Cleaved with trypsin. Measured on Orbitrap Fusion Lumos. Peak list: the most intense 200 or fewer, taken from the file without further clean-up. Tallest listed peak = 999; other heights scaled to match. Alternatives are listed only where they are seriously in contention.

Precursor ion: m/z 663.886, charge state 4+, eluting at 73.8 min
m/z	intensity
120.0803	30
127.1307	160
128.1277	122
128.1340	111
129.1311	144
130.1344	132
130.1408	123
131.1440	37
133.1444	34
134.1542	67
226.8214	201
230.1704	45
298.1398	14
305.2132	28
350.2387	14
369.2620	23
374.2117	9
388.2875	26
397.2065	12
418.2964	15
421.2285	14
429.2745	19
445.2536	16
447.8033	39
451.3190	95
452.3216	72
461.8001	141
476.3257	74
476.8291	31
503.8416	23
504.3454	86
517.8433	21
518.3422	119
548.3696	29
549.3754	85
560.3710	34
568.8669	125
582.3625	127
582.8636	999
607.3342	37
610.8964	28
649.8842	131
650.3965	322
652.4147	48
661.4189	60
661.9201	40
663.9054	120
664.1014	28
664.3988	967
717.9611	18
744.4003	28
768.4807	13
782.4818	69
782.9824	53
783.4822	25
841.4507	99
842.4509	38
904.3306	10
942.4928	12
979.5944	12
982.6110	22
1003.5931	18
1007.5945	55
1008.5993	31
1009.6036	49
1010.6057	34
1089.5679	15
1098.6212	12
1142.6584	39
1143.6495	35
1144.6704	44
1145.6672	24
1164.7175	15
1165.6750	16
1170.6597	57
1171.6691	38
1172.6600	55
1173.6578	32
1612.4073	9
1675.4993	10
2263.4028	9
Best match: [+304.2071]-LTK[+304.2071]PATTLEFTPAEVAAQR
Estimated probability: 90%
Modified residues: a TMTpro tag on the N-terminus and a TMTpro tag on K3
Monoisotopic mass: 2651.5143 Da
Bond coverage: 12 of 18
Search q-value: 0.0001
Neutral mass: 2651.515 Da
Peak identities: 374.21 -> y3 +AQR; 445.25 -> y4 +A; 744.40 -> y7 +AEV; 841.45 -> y8 +P; 421.23 -> y8++; 942.49 -> y9 +T; 1089.57 -> y10 +F; 418.30 -> b1 +[+304.2071]-L; 476.33 -> b3++ +TK[+304.2071]; 560.37 -> b5++ +PA; 610.90 -> b6++ +T; 661.42 -> b7++ +T; 717.96 -> b8++ +L; 782.48 -> b9++ +E; 652.41 -> b7-H2O++; 120.08 -> immonium F; 305.21 -> cleaved tag; 127.13 -> reporter; 128.13 -> reporter; 128.13 -> reporter; 129.13 -> reporter; 130.13 -> reporter; 130.14 -> reporter; 131.14 -> reporter; 133.14 -> reporter; 134.15 -> reporter; 476.83 -> b3++ isotope; 661.92 -> b7++ isotope; 782.98 -> b9++ isotope; 783.48 -> b9++ 2nd isotope; 842.45 -> y8 isotope